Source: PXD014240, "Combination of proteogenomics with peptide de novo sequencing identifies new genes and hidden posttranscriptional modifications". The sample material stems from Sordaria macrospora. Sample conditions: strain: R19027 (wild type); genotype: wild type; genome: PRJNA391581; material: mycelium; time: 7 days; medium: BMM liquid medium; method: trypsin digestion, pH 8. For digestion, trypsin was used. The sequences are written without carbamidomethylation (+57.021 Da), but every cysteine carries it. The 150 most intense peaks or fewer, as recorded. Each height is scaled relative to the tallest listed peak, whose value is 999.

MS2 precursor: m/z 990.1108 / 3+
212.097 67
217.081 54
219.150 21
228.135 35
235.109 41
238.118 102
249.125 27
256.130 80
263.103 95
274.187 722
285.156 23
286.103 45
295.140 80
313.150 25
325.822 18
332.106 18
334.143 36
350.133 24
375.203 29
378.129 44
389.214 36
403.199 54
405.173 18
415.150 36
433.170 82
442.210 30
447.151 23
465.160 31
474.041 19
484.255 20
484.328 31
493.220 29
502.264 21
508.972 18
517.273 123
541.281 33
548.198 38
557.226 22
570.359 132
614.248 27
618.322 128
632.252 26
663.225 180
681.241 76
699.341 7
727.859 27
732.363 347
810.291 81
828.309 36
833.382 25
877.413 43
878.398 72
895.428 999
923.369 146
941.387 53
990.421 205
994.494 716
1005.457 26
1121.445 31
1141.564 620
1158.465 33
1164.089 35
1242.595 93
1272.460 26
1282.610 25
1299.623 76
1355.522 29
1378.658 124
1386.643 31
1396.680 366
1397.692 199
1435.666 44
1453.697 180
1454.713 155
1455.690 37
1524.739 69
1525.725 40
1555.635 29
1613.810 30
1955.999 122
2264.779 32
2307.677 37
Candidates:
1) ESSFDDFLSEDTAAGPGTFVYNTGADVR (confidence 99%)
Mods: none
Calculated monoisotopic mass: 2967.3046 Da
Precursor error: +2.0 ppm
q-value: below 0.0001
From protein: Uncharacterized protein (SMACR_00857, A0A8S9A687)
Protein's organism: Sordaria macrospora
Measured neutral mass: 2967.311 Da
Order not shown by the fragments: E1-S2, S3-D6, S9-A13, G24-A25, V27-R28
Annotated peaks: 217.081 b2; 235.109 internal-SF; 238.118 internal-PGT-H2O; 249.125 internal-TF; 256.130 internal-PGT; 263.103 internal-FD; 274.187 y2; 286.103 b3-H2O; 313.150 internal-GPGT; 332.106 internal-SED; 350.133 internal-SFD; 378.129 internal-FDD; 389.214 y3; 403.199 internal-PGTF; 433.170 b4-H2O; 465.160 internal-SFDD; 502.264 internal-PGTFV; 517.273 y5; 548.198 b5-H2O; 618.322 y6; 663.225 b6-H2O; 681.241 b6; 732.363 y7; 810.291 b7-H2O; 828.309 b7; 877.413 y8-H2O; 878.398 y8-NH3; 895.428 y8; 923.369 b8-H2O; 941.387 b8; 994.494 y9; 1005.457 y20-H2O^2+; 1141.564 y10; 1242.595 y11; 1282.610 y12-NH3; 1299.623 y12; 1355.522 b12-H2O; 1378.658 y13-H2O; 1396.680 y13; 1397.692 y13 13C; 1453.697 y14; 1454.713 y14 13C; 1524.739 y15